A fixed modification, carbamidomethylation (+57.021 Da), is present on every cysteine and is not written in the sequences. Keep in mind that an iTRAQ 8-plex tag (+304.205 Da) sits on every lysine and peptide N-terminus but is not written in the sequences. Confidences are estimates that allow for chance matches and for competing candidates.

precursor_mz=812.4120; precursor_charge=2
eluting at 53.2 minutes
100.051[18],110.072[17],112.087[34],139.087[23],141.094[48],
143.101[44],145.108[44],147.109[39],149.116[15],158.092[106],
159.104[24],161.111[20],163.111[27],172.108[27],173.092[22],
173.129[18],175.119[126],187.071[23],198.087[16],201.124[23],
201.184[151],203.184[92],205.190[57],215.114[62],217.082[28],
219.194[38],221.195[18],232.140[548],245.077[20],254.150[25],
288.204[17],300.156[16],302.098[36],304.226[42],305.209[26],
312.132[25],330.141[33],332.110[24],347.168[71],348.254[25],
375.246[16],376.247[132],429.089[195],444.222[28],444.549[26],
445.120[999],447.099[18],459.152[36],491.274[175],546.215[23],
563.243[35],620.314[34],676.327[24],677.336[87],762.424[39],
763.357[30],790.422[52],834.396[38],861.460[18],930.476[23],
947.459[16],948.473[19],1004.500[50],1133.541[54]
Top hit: ADEGLASLSEDGR
Estimated probability: 99%
Mods: only the fixed ones
Calculated mass: 1622.8054 Da
Matched intensity: 49%
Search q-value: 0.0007
From protein: Gamma-secretase subunit APH-1 (Aph1a, A0ABK0KYA7)
Protein positions: 97-109
Residues the ladder does not order: S9-E10
Fragment annotation:
m/z 112.087: imm(R-NH3)
m/z 158.092: y1-NH3
m/z 173.129: int. SL-CO
m/z 175.119: y1
m/z 187.071: int. EG
m/z 201.124: int. SL
m/z 215.114: y2-NH3
m/z 217.082: int. SE
m/z 232.140: y2
m/z 245.077: int. DE
m/z 300.156: int. EGL
m/z 302.098: int. DEG
m/z 305.209: intact tag
m/z 330.141: y3-NH3
m/z 332.110: int. SED
m/z 347.168: y3
m/z 348.254: a1
m/z 376.247: b1
m/z 491.274: b2
m/z 546.215: y5-NH3
m/z 563.243: y5
m/z 620.314: b3
m/z 676.327: y6
m/z 677.336: b4
m/z 762.424: a5
m/z 763.357: y7
m/z 790.422: b5
m/z 834.396: y8
m/z 861.460: b6
m/z 930.476: b7-H2O
m/z 947.459: y9
m/z 948.473: b7
m/z 1004.500: y10
m/z 1133.541: y11

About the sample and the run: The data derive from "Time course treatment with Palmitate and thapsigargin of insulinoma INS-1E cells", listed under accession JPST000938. The specimen is from Rattus rattus. Conditions of this sample: material: INS-1E insulinoma cells; strain: INS-1E. The proteins underwent trypsin digestion. Mass spectrometer: LTQ Orbitrap Velos. Fragmentation method: HCD.